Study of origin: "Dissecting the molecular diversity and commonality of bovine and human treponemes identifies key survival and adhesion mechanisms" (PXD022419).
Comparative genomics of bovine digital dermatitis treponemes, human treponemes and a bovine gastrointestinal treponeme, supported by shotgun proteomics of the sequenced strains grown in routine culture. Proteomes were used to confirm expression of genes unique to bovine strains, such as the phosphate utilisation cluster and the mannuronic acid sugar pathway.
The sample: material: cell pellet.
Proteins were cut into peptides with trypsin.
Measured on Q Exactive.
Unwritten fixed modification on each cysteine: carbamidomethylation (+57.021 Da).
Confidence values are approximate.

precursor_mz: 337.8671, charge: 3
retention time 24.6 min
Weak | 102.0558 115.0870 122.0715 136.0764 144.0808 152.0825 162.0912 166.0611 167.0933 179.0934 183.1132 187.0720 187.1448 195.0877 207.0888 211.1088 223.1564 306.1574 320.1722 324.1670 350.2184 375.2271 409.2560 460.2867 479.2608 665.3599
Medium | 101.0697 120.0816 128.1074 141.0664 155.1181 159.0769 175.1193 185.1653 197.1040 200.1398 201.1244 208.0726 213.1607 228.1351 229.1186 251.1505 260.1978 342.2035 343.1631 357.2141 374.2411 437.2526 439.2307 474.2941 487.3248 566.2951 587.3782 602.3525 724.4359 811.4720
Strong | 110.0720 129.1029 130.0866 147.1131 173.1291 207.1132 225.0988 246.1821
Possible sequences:
1. TVSHLVEVK | 0.75
2. TVSHIVEVK | 0.25
Labelled peaks under the best match: 147.11 = y1, 246.18 = y2, 375.23 = y3, 474.29 = y4, 587.38 = y5, 724.44 = y6, 811.47 = y7, 201.12 = b2, 129.10 = y1-H2O, 130.09 = y1-NH3, 357.21 = y3-H2O, 183.11 = b2-H2O, 173.13 = a2, 306.16 = internal VSH-H2O, 324.17 = internal VSH, 342.20 = internal LVE, 350.22 = internal HLV, 437.25 = internal VSHL, 479.26 = internal HLVE, 102.06 = imm(E), 110.07 = imm(H)